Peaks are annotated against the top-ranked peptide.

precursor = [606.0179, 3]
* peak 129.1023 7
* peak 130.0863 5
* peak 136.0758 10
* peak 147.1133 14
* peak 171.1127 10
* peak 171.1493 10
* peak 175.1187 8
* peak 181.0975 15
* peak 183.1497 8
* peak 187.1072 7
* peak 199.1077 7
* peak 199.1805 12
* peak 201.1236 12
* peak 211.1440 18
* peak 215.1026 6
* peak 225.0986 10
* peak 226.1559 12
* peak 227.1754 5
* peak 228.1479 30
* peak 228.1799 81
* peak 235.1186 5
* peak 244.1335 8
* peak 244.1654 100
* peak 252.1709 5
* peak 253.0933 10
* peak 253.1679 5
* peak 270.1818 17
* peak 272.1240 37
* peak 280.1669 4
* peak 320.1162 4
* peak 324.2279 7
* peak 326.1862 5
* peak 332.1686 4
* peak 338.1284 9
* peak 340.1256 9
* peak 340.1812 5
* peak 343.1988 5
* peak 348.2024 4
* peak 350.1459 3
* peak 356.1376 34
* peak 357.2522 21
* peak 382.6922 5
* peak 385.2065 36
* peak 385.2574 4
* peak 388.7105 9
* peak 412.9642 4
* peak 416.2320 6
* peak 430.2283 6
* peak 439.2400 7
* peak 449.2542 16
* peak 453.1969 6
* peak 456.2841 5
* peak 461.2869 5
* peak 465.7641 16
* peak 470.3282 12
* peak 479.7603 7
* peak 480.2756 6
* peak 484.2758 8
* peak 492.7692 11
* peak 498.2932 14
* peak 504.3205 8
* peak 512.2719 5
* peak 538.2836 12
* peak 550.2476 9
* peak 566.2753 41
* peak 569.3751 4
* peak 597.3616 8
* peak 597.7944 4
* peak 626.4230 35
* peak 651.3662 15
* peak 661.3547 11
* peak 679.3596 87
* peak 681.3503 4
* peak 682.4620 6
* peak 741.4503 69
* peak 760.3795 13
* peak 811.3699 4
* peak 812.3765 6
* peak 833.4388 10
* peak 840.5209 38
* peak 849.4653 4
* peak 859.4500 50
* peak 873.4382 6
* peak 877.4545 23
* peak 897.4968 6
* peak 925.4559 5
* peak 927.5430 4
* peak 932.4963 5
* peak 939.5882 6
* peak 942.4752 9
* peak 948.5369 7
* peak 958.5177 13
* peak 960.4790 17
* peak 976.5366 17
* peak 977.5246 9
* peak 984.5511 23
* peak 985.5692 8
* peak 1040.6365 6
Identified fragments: y2 at 244.1654, b6 at 679.3596, y7 at 741.4503, b8-18 at 859.4500, b5 at 566.2753, y8 at 840.5209, VDG internal at 272.1240, DGVL internal at 385.2065, y6 at 626.4230, b3 at 356.1376, b8 at 877.4545, y3 at 357.2522, PL internal at 211.1440, b9 at 976.5366, GVL internal at 270.1818, a6 at 651.3662, PT-18 internal at 181.0975, y1 at 147.1133, b9-18 at 958.5177, TV internal at 201.1236, LL-28 internal at 199.1805, y4 at 470.3282, a5 at 538.2836, y2-18 at 226.1559, b6-18 at 661.3547, SH internal at 225.0986, PT-28 internal at 171.1127, b7^2 at 388.7105, b3-18 at 338.1284, PL-28 internal at 183.1497, a9 at 948.5369, PT internal at 199.1077, VD-28 internal at 187.1072, y1-18 at 129.1023, b9-18^2 at 479.7603, b8^2 at 439.2400, PLL internal at 324.2279, VD internal at 215.1026, b8-18^2 at 430.2283, b4 at 453.1969, y10 at 1040.6365, y9 at 939.5882, PTVVD internal at 512.2719, y9-18^2 at 461.2869, b6^2 at 340.1812, LL internal at 227.1754, HP internal at 235.1186, y1-17 at 130.0863, a8 at 849.4653, HPL internal at 348.2024
Possible peptides:
  MSHPLLPTVVDGVLLPK	0.99
Intensity explained: 66% | Backbone bonds with an ion: 13 of 16 | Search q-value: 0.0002 | Stretches of unproven order: M1-H3, G12-V13

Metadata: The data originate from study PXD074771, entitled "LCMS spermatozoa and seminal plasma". Sample species: Equus caballus. Conditions of this sample: material: seminal plasma. Proteins were proteolysed with trypsin. Acquisition: HCD on Q Exactive HF.